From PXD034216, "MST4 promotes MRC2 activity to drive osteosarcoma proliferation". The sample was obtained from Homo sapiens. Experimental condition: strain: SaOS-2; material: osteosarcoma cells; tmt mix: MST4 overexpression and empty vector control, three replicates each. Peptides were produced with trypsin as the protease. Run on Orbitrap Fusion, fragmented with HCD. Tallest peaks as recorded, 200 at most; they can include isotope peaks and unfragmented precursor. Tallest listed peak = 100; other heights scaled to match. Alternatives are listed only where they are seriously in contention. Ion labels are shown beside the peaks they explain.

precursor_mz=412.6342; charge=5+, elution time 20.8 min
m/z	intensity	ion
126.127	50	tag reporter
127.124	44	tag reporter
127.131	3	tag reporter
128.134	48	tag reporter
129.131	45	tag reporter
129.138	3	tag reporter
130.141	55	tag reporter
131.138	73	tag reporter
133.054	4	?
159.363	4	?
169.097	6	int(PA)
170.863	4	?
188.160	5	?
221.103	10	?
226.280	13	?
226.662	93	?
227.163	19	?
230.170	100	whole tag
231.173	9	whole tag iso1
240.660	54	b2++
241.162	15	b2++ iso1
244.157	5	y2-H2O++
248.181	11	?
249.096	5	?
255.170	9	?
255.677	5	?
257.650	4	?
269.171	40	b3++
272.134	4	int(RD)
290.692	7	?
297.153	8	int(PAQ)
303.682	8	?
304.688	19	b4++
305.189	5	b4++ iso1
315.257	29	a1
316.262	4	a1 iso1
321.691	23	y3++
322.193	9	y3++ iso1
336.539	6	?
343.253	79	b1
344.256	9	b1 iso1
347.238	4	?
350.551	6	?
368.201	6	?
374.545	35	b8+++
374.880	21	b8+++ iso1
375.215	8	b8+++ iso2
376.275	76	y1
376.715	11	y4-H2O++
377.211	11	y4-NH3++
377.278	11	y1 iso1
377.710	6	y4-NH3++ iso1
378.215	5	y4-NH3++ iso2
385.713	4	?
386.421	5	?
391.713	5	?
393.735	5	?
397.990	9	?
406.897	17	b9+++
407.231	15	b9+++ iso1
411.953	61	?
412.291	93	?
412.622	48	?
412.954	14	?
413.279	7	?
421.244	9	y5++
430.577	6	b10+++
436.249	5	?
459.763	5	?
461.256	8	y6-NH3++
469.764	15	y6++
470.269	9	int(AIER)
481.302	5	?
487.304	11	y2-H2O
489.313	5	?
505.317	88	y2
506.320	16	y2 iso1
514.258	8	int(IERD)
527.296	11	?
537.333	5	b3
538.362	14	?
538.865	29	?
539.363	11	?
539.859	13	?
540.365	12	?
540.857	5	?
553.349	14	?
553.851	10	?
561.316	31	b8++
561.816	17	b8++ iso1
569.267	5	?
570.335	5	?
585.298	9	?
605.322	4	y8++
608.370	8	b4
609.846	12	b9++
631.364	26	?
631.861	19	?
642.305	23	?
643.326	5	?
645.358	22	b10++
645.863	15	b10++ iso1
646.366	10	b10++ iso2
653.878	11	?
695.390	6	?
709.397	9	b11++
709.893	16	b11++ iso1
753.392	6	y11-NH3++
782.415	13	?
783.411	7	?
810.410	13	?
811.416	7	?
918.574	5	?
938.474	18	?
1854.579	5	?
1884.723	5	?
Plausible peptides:
1. [+229.1629]-LHGAIERDPAQHEK[+229.1629] (confidence 0.99)
PTMs: a TMT 6/10/11-plex tag on the N-terminus and a TMT 6/10/11-plex tag on K14 | Chemical formula: C84[13C]8H149N25[15N]2O26 | Intensity explained: 62% | Bond coverage: 11 of 13 | Protein match: SWI/SNF-related matrix-associated actin-dependent regulator of chromatin subfamily E member 1-related (HMG20B, Q9P0W2) | Residues: 287-300 | Organism: Homo sapiens | Residues whose order the peaks leave open: I5-E6, R7-D8